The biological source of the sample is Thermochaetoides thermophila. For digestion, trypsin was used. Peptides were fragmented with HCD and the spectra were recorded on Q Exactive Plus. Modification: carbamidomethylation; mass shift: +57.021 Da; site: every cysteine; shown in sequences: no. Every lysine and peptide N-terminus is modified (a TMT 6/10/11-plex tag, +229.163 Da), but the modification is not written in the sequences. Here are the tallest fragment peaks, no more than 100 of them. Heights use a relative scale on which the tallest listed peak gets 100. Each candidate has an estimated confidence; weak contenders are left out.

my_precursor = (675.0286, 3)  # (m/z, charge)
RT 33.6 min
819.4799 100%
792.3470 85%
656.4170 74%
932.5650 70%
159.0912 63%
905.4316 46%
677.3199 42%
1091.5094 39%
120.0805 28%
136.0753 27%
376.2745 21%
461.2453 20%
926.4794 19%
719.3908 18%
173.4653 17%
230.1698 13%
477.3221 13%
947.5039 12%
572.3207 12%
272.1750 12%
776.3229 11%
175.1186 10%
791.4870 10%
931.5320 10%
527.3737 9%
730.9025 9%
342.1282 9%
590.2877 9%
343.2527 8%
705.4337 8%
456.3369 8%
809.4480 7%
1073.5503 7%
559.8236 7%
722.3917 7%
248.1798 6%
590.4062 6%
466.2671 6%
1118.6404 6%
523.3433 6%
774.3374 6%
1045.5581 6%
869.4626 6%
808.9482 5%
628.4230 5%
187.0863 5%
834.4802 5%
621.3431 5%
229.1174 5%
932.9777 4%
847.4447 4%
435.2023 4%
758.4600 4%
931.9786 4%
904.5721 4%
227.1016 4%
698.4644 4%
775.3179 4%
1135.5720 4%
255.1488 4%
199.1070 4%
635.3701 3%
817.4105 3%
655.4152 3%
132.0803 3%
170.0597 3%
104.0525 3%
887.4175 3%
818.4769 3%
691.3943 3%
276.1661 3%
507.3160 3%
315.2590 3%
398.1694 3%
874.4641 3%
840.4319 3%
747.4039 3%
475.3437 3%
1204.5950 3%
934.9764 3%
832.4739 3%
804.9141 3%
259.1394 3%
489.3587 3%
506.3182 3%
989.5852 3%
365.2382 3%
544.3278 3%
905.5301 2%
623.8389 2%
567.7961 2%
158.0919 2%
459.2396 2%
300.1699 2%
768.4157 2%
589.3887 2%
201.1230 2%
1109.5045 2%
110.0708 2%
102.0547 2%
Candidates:
- IIAEYIWIDSEGQTR (almost certain, 99%)
Error: +0.7 ppm
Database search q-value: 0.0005
From protein: Glutamine synthetase (CTHT_0003770, G0RZQ2)
Position in protein: 25-39
Order taken from the database: G12-Q13
Identified fragments:
b5 819.4799
y7 792.3470
b4 656.4170
b6 932.5650
imm(W) 159.0912
y8 905.4316
y6 677.3199
y9 1091.5094
imm(Y) 136.0753
y4 461.2453
tag ion 230.1698
internal IW-CO 272.1750
y1 175.1186
a5 791.4870
b3 527.3737
y5 590.2877
b1 343.2527
b2 456.3369
b7 1118.6404
y7-H2O 774.3374
a4 628.4230
internal ID 229.1174
a6 904.5721
y7-NH3 775.3179
y8-H2O 887.4175
y2 276.1661
a1 315.2590
y10 1204.5950
y2-NH3 259.1394
y1-NH3 158.0919
internal IW 300.1699
internal ID-CO 201.1230
imm(E) 102.0547